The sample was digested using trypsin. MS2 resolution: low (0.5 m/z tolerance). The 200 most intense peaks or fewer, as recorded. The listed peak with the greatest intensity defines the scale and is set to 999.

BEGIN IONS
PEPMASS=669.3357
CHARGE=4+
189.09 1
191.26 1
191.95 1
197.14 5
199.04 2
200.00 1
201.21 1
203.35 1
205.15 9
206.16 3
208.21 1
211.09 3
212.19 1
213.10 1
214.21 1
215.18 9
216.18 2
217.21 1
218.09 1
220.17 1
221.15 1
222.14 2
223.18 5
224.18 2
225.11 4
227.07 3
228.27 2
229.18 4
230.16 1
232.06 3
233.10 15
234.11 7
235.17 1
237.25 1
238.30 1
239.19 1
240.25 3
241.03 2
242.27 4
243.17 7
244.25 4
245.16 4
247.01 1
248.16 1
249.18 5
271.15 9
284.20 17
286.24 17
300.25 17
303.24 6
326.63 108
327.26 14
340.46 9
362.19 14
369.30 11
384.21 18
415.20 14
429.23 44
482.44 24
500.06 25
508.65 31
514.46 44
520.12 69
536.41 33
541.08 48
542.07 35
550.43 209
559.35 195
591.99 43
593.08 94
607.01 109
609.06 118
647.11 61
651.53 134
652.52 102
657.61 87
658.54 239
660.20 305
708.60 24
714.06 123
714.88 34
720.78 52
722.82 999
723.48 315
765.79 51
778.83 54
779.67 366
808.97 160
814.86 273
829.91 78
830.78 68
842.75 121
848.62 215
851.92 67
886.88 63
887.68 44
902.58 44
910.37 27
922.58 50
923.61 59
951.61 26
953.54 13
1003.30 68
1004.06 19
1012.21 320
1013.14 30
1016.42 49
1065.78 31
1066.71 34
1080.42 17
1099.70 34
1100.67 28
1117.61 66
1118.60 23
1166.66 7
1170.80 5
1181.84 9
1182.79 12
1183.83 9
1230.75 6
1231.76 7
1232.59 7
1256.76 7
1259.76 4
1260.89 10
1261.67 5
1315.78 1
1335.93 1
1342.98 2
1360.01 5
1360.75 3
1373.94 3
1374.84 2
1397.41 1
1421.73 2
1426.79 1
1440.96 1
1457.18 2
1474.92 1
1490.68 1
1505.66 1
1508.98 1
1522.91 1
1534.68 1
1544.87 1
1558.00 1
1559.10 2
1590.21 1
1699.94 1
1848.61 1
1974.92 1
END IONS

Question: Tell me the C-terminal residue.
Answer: Arginine (R)

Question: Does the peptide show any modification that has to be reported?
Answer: Yes, the peptide bears a heavy SILAC label on K4, a heavy SILAC label on R14, a heavy SILAC label on K19 and a heavy SILAC label on R22.

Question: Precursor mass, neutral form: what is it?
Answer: Applying (m/z − 1.00728) × 4 yields 2673.314 Da.

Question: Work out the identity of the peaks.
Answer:
429.23: y3
326.63: y5^2
609.06: y10^2
658.54: y11^2
722.82: y12^2
482.44: y12^3
520.12: y13^3
829.91: y14^2
886.88: y15^2
765.79: y19^3
814.86: y20^3
848.62: y21^3
1016.42: b8
508.65: b8^2
1012.21: b17^2
714.06: y12-18^2
808.97: y20-18^3
607.01: b10-18^2
550.43: b9-18^2 or y9-18^2
559.35: b9^2 or y9^2
779.67: y13^2 or b13^2

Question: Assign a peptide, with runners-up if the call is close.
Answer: MTFK[Label:13C(6)15N(2)]QEENTIEVVR[Label:13C(6)15N(4)]PSDSK[Label:13C(6)15N(2)]EDR[Label:13C(6)15N(4)] (confidence 99%)

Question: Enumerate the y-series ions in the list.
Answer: y3, y5, y10, y11, y12, y13, y14, y15, y19, y20 and y21.